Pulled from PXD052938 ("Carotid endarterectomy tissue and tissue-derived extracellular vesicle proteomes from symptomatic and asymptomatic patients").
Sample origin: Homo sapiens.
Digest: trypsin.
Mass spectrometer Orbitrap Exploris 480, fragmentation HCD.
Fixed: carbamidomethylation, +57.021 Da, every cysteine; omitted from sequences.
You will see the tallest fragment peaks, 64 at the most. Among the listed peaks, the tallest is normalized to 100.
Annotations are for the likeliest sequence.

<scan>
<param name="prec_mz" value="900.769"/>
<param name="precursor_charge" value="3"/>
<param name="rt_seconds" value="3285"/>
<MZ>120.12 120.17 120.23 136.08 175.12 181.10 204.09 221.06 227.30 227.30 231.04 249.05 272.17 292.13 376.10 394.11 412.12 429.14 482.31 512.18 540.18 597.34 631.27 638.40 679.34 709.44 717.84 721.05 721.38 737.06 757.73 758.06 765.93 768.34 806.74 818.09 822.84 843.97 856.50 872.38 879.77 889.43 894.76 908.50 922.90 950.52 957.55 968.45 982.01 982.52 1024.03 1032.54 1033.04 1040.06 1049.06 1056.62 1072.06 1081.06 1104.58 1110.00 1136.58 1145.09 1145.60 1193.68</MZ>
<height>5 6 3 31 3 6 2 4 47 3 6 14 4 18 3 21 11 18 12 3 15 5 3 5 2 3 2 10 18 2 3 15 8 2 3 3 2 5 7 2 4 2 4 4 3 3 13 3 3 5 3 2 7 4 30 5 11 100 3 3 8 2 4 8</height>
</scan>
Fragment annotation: none made
Peptide candidates: no peptide assigned
Measured neutral mass: 2699.285 Da